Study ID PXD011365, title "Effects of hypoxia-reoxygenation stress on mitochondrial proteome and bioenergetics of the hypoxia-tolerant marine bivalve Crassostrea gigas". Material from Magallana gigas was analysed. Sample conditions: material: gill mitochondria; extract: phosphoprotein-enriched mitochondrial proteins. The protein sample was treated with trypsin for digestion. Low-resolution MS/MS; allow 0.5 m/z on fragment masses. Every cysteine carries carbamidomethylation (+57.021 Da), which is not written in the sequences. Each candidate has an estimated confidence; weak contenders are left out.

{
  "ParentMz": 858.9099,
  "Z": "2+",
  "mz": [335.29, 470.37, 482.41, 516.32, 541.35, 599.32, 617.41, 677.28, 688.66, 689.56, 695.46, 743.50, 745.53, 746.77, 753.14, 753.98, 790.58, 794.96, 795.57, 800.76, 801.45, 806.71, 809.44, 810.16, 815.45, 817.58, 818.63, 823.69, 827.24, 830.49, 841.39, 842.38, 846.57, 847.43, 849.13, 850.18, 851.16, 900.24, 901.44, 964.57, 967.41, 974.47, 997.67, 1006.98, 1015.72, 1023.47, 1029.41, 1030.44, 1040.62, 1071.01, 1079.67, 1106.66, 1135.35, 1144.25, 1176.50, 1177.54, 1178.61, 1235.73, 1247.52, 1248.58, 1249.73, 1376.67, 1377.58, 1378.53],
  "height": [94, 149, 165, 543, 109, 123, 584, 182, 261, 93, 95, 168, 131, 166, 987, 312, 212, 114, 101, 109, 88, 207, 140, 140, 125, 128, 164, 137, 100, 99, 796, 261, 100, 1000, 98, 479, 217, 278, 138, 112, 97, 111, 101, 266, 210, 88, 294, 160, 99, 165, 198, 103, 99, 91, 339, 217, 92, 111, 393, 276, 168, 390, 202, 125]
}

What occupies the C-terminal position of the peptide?
Lysine, K.

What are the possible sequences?
  VLKEAFECEEFSTK, near certain, 99%

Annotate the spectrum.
{"335.29": "y3", "470.37": "b4", "482.41": "y4", "541.35": "b5", "753.14": "y12²⁺", "809.44": "y13²⁺", "817.58": "b7", "850.18": "parent-H2O²⁺", "900.24": "y7", "901.44": "y7 M+1", "1029.41": "y8", "1030.44": "y8 M+1", "1106.66": "b9", "1176.50": "y9", "1177.54": "y9 M+1", "1235.73": "b10", "1247.52": "y10", "1248.58": "y10 M+1", "1376.67": "y11", "1377.58": "y11 M+1"}

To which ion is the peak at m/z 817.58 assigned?
You are looking at b7 at m/z 817.58, which corresponds to the first 7 residues (VLKEAFE), charge 1+.

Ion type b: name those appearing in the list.
b4, b5, b7, b9 and b10.

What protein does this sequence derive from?
EF-hand domain-containing protein (A0A8W8MDN1), residues 249 to 262.